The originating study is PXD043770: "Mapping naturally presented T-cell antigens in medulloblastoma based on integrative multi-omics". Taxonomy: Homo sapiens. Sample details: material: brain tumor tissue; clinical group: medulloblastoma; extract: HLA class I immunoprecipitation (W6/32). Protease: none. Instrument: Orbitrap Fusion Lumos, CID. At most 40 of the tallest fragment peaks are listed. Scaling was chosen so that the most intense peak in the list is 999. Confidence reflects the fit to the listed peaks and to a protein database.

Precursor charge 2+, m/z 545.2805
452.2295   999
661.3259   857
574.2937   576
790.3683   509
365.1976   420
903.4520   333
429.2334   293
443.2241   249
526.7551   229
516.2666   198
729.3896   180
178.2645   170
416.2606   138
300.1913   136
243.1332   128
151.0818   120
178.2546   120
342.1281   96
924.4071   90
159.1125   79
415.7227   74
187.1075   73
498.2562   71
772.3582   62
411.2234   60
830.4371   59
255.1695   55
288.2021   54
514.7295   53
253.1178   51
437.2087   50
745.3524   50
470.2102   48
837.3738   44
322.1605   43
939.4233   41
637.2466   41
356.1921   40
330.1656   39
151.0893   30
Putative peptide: SVIESPSTNR [90%]
Modified residues: none
Error: +0.2 ppm
Share of listed intensity explained: 68%
Protein match: Nuclear receptor-interacting protein 1 (NRIP1, P48552)
Location: 538-547
Taxon: Homo sapiens
Order taken from the database: S1-V2, P6-R10
Peak identities:
574.2937,y5
661.3259,y6
790.3683,y7
903.4520,y8
452.2295,y8++
187.1075,b2
300.1913,b3
429.2334,b4
516.2666,b5
322.1605,y6-H2O++
772.3582,y7-H2O
443.2241,y8-H2O++
411.2234,b4-H2O
498.2562,b5-H2O
159.1125,a2
243.1332,internal IE
330.1656,internal IES